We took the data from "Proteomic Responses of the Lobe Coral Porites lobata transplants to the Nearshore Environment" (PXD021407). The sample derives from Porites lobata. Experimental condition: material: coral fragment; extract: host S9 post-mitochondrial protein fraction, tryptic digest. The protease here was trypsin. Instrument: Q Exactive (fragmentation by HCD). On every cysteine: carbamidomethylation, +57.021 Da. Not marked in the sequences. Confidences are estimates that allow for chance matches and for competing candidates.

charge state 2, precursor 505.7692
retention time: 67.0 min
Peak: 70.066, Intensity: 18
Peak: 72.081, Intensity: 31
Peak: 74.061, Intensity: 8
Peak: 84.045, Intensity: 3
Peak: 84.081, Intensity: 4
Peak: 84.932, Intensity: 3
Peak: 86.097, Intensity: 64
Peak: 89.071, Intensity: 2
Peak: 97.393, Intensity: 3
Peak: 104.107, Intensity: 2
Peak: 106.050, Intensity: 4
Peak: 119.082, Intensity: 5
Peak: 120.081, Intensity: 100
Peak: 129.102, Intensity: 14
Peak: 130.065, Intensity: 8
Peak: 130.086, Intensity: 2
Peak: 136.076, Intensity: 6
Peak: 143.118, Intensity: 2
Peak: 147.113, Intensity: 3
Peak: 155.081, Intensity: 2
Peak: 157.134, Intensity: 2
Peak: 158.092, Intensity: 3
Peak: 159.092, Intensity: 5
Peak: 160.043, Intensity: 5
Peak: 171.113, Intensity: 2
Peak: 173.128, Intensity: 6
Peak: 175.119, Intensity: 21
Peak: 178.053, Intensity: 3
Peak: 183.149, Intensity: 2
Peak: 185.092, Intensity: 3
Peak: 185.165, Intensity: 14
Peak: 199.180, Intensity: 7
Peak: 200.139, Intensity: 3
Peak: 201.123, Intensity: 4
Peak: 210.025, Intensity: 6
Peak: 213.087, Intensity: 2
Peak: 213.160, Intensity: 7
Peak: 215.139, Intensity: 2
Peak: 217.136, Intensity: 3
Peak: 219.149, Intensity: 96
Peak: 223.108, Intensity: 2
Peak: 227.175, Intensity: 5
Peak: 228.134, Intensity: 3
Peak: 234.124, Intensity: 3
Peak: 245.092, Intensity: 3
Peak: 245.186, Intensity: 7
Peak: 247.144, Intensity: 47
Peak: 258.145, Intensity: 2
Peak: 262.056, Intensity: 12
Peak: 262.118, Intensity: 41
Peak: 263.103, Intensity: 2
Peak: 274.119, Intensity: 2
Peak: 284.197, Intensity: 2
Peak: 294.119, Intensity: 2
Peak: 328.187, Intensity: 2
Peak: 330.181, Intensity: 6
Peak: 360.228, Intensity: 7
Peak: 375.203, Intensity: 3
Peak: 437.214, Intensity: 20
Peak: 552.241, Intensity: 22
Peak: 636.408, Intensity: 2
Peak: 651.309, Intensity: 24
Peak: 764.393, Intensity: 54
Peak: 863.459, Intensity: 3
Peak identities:
175.12 → y1
437.21 → y3
552.24 → y4
651.31 → y5
764.39 → y6
863.46 → y7
247.14 → b2
360.23 → b3
158.09 → y1-NH3
219.15 → a2
185.17 → internal VL-CO
213.16 → internal VL
263.10 → internal DF
328.19 → internal LVD
72.08 → Imm-V
86.10 → Imm-L/I
120.08 → Imm-F
Sequence: FVLVDFDR
Reliability: confident
Mods: none | Elemental formula: C48H71N11O13 | Theoretical neutral mass: 1009.5233 Da | Error: +0.6 ppm | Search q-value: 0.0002 | Protein match: THIF-type NAD/FAD binding fold domain-containing protein (PLOB_00035048, A0ABN8P2C7) | Protein positions: 646-653 | Protein's organism: Porites lobata | Precursor neutral mass: 1009.524 Da | Residues the ladder does not order: F6-D7